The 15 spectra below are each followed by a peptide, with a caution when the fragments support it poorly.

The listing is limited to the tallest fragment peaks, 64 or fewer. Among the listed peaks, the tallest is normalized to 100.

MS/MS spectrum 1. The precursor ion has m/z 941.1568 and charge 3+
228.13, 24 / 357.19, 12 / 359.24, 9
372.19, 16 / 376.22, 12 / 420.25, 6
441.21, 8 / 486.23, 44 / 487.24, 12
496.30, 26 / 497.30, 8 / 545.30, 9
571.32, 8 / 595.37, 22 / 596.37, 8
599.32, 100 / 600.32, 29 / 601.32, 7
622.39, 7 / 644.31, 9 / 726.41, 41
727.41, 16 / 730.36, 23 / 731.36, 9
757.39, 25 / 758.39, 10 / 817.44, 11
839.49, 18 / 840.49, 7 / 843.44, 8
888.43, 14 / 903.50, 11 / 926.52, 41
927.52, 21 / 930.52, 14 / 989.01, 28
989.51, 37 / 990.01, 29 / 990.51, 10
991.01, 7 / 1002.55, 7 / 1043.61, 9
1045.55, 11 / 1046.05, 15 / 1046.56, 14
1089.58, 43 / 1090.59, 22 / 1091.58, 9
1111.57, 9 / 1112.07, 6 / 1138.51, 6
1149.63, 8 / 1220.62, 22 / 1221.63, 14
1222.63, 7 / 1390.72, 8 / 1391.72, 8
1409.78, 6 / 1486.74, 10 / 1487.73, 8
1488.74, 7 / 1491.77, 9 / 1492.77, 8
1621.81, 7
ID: no confident match

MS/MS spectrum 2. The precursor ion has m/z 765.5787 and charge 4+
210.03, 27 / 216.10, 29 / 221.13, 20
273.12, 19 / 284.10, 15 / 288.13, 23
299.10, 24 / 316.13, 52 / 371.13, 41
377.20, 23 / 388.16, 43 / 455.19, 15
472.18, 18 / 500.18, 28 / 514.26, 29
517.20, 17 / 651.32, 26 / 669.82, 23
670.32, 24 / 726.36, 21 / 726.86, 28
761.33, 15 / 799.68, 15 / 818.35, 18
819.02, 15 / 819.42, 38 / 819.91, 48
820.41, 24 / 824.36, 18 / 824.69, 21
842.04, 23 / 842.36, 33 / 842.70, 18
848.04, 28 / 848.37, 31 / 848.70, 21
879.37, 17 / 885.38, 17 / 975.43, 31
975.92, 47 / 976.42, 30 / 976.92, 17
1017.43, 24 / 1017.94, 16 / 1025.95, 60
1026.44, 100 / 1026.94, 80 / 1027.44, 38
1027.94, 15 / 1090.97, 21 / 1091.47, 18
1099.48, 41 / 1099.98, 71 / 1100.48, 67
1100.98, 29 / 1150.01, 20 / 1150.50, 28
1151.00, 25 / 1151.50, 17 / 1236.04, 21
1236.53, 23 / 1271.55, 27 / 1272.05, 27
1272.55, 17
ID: none found

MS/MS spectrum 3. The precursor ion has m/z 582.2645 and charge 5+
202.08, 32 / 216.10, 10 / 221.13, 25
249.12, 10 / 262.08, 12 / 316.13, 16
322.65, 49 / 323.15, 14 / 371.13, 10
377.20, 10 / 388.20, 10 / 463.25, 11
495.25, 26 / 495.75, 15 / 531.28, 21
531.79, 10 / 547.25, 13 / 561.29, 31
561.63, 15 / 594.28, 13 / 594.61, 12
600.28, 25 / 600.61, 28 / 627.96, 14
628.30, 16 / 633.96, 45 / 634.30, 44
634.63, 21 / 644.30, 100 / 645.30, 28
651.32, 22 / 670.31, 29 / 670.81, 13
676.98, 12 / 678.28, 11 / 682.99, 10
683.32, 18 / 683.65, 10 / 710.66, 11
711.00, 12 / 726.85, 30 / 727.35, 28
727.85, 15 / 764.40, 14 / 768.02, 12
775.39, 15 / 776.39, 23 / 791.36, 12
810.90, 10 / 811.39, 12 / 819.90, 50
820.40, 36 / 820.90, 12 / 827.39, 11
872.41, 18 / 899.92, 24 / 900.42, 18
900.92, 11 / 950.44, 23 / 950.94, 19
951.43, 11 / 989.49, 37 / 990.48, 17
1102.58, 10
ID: unidentified

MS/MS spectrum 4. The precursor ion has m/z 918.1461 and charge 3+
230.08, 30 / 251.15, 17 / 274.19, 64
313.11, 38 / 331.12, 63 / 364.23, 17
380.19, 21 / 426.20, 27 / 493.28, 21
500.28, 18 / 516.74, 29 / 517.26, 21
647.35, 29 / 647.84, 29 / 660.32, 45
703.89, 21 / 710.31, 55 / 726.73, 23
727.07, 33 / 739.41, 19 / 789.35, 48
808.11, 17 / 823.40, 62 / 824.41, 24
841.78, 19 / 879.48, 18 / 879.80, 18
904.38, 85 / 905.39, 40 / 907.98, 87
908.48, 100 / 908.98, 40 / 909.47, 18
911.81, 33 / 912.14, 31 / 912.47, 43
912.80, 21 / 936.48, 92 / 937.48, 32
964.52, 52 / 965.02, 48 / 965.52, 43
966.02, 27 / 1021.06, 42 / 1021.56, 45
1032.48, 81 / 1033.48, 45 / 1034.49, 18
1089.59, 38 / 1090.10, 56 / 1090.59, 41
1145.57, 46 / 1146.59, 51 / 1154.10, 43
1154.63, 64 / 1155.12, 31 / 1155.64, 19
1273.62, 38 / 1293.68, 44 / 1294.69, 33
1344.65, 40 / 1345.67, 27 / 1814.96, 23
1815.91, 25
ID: no confident match

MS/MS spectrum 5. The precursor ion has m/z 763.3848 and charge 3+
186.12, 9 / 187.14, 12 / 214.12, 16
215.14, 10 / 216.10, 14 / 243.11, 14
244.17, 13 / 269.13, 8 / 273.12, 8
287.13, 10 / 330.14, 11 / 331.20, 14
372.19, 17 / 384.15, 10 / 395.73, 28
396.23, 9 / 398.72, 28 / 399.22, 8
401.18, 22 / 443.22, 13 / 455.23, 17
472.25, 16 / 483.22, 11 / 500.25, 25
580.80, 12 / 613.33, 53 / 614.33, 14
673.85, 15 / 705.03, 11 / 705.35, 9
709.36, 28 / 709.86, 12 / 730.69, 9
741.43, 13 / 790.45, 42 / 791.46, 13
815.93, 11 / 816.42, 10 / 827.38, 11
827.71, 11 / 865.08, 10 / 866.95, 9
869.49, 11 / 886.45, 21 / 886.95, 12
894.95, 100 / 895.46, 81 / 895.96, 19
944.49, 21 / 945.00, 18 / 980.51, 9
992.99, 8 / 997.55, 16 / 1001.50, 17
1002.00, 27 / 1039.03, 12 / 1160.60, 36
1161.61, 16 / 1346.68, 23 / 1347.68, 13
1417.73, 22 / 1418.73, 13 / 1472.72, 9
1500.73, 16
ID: none found

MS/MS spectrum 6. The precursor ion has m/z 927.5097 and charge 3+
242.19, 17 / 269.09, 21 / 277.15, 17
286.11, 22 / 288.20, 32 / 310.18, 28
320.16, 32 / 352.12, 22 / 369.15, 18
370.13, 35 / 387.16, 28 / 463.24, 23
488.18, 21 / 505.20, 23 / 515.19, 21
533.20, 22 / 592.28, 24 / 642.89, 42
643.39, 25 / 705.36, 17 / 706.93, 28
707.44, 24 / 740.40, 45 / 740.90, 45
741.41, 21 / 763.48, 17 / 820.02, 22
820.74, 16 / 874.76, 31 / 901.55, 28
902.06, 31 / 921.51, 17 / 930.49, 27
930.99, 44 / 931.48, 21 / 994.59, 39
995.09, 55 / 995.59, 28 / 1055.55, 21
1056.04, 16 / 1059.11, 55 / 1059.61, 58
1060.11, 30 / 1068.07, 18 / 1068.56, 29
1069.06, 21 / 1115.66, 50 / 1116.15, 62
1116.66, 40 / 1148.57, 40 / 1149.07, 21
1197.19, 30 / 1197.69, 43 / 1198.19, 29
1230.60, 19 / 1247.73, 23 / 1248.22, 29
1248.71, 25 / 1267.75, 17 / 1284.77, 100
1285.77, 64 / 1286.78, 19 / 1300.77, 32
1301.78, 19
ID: no confident match

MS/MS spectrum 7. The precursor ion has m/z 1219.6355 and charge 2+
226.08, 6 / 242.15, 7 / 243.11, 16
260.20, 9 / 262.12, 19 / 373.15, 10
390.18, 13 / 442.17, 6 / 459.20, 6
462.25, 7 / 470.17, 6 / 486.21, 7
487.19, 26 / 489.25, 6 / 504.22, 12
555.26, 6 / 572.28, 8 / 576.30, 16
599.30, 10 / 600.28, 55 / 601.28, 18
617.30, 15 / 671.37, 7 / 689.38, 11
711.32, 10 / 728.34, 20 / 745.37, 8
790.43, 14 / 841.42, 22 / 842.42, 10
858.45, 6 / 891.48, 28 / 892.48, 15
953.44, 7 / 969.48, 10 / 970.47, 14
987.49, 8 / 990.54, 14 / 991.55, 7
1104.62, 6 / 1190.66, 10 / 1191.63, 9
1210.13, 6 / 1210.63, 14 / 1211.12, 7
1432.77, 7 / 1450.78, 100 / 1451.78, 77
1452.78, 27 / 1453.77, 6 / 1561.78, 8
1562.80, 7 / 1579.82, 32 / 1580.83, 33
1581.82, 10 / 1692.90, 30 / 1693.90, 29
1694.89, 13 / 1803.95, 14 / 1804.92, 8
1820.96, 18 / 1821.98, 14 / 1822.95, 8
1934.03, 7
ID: no peptide assigned

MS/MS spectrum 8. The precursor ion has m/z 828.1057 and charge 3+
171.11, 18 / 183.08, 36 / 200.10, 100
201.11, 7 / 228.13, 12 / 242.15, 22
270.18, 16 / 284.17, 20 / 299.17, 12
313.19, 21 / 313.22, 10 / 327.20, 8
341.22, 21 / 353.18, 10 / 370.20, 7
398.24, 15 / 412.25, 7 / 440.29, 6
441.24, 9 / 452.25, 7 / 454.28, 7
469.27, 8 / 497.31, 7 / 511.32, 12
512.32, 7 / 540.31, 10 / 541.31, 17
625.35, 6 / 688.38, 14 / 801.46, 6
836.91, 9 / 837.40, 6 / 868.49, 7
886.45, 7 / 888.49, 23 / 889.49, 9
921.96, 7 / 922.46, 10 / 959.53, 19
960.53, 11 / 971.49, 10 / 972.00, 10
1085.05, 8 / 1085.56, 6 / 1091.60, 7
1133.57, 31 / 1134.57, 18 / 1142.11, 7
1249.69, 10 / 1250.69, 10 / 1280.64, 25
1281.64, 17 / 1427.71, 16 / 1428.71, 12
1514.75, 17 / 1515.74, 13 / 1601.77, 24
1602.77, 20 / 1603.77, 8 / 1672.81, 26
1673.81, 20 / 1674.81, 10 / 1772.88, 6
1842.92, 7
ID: no peptide assigned

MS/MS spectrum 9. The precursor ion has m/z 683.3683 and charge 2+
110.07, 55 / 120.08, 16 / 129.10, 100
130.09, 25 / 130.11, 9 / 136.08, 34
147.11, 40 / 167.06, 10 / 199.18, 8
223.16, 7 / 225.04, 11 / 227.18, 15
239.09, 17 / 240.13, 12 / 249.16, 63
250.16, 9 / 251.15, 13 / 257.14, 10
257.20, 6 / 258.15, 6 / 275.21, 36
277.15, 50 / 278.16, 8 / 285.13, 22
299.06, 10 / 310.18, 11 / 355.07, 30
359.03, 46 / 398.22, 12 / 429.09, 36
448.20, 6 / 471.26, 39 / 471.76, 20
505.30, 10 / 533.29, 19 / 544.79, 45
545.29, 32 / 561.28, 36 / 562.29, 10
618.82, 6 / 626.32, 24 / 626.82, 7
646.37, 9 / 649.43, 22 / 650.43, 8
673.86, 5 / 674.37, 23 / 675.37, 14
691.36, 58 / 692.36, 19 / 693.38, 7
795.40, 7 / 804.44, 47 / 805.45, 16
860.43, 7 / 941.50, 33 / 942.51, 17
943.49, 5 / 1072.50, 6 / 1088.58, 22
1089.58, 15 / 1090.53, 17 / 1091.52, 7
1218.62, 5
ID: EM[+15.9949]LSLTLSAKEK
Confidence: highly likely, 95%
Calculated mass: 1364.7221 Da
Ion assignments:
* 129.10 = y1-H2O+
* 147.11 = y1+
* 249.16 = a2+
* 277.15 = b2+
* 545.29 = y10++ or y5-NH3+
* 618.82 = y11++
* 674.37 = parent-H2O++
* 691.36 = b6+
* 692.36 = b6+ iso1
* 804.44 = b7+
* 805.45 = b7+ iso1
* 1090.53 = b10+
* 1091.52 = b10+ iso1
* 1218.62 = y11-H2O+

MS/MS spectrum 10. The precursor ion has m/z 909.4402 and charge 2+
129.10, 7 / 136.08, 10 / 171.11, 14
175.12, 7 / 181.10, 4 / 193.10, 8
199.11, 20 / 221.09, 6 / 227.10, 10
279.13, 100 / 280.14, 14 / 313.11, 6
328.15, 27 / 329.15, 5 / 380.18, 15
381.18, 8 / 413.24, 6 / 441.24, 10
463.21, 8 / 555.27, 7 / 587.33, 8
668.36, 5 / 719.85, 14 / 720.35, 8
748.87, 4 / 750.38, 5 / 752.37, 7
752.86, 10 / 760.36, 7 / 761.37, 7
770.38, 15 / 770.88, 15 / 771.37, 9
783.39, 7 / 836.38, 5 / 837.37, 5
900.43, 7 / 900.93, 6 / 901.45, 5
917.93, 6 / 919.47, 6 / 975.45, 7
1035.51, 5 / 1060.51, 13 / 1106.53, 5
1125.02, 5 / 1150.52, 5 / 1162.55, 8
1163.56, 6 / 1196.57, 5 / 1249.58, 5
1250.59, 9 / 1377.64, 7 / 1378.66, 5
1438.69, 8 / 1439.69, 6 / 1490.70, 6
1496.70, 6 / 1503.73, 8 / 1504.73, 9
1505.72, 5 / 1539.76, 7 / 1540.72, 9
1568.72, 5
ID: unidentified

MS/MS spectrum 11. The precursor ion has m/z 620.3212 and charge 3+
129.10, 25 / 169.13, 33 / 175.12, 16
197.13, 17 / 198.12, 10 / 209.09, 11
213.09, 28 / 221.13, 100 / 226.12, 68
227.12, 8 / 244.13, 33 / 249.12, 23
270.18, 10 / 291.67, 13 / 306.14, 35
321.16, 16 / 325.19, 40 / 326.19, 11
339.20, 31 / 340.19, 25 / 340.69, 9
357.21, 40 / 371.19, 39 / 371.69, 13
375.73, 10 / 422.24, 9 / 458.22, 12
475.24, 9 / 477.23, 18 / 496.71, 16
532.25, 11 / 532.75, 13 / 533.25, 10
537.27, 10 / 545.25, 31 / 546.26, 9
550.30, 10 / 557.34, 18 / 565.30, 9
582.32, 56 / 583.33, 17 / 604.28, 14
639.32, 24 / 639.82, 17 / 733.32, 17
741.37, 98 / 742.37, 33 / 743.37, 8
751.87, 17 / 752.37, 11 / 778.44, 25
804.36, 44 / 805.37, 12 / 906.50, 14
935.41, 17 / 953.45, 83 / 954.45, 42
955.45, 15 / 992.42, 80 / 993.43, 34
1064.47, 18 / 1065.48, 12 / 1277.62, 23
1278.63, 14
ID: unidentified

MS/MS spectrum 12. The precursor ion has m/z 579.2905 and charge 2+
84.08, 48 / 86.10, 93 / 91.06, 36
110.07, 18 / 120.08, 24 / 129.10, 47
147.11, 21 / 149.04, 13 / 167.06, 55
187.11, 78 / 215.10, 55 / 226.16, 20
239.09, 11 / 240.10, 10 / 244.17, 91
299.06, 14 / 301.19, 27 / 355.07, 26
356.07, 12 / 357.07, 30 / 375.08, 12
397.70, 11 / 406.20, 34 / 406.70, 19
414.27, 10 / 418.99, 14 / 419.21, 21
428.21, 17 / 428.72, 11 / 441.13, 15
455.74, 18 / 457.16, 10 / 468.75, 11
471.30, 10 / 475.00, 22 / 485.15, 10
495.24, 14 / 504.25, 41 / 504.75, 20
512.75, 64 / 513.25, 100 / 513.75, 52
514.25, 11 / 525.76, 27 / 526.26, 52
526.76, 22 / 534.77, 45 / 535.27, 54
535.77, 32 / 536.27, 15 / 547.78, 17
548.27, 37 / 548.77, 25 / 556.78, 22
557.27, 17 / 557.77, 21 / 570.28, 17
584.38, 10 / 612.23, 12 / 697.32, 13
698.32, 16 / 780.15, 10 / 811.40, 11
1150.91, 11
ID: no peptide assigned

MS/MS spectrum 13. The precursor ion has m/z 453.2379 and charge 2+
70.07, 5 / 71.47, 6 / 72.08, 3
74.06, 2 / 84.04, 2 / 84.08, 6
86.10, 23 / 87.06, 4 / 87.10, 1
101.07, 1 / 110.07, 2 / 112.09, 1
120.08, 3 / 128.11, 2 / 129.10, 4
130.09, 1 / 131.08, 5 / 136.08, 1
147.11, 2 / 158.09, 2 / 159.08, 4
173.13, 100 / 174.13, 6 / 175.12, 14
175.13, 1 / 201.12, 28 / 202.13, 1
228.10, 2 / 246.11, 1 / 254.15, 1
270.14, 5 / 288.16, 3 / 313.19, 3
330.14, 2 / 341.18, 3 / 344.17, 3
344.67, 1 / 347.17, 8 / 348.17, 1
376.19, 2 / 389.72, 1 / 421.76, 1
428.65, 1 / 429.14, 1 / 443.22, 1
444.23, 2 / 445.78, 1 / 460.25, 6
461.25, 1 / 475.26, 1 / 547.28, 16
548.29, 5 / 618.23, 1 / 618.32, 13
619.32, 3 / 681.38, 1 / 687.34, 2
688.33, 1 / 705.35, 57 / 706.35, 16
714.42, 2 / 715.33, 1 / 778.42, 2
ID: [+42.0106]-SASRDSLK
Confidence: more likely than not, 80%
Other contenders: something unlisted (less likely, 20%)
Ion assignments:
* 86.10 = imm. L/I
* 129.10 = y1-H2O+
* 147.11 = y1+
* 173.13 = a2+
* 201.12 = b2+
* 270.14 = b3-H2O+
* 288.16 = b3+
* 330.14 = y3-NH3+
* 344.17 = y6-H2O++
* 347.17 = y3+
* 618.32 = y5+
* 619.32 = y5+ iso1
* 687.34 = y6-H2O+
* 705.35 = y6+
* 706.35 = y6+ iso1

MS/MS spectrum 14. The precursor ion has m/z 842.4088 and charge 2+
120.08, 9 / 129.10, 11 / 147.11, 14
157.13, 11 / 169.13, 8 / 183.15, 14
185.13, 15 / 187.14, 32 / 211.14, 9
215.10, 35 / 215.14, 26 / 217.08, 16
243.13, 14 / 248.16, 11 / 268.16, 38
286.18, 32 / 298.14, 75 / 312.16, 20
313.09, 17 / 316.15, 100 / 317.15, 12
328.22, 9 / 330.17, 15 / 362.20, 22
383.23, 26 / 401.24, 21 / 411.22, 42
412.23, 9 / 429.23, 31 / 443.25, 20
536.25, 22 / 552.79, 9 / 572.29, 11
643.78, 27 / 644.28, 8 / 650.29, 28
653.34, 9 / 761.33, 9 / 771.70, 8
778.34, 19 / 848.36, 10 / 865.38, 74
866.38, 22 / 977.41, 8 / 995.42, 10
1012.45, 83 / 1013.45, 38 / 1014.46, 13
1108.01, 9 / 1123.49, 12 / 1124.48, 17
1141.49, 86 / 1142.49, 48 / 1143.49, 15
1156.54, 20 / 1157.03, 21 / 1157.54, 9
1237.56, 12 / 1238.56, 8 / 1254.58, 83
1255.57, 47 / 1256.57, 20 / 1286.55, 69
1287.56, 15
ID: unknown

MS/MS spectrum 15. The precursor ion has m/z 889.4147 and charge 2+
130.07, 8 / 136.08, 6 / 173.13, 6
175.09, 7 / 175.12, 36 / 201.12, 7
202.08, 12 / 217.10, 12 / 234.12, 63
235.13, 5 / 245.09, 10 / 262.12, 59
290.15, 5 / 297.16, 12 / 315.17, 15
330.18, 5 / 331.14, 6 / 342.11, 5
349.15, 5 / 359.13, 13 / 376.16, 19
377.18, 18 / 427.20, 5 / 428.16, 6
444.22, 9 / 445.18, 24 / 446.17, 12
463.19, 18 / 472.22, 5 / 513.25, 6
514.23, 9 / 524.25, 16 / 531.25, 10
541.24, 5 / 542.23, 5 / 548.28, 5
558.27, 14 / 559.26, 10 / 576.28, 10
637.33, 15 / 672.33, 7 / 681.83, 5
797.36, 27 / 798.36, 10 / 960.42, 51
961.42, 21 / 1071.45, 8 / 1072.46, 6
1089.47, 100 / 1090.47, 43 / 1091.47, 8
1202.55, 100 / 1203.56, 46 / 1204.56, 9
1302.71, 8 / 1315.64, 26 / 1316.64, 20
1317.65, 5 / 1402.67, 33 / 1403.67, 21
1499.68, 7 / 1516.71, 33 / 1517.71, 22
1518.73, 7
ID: no peptide assigned

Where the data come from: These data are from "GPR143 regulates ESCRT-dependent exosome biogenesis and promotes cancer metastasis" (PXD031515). Organism of origin: Homo sapiens. MS/MS acquired on Q Exactive. MS2 resolution: low (0.5 m/z tolerance).